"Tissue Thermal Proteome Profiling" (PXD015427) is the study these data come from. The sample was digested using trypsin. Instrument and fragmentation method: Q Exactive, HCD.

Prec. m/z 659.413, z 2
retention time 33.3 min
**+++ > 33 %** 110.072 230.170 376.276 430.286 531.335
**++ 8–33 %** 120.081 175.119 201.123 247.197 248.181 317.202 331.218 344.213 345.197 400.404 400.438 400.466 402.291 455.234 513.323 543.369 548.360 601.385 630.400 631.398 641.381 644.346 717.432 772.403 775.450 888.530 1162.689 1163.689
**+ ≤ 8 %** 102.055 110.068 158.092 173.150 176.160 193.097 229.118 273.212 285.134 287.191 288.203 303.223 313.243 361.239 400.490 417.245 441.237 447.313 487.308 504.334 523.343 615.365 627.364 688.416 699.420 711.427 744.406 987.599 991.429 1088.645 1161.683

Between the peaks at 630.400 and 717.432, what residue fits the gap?
gap=87.032; residue=serine (S); residue mass=87.032

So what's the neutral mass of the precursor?
With 1.00728 as the proton mass, (m/z − 1.00728) × 2 = 1316.811 Da.

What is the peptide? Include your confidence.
{"(+229.16)-TVLSSPQK(+229.16)": 0.99}

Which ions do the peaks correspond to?
230.170 (intact tag), 376.276 (y1), 430.286 (b2), 601.385 (y3), 331.218 (b1), 402.291 (a2), 717.432 (b5), 543.369 (b3), 888.530 (y6), 775.450 (y5), 630.400 (b4), 987.599 (y7), 688.416 (y4), 699.420 (b5-H2O), 504.334 (y2), 487.308 (y2-NH3), 303.223 (a1)

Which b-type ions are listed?
b1, b2, b3, b4 and b5.

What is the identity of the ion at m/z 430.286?
The peak at m/z 430.286 belongs to b2, i.e. the first 2 residues (TV), charge 1+.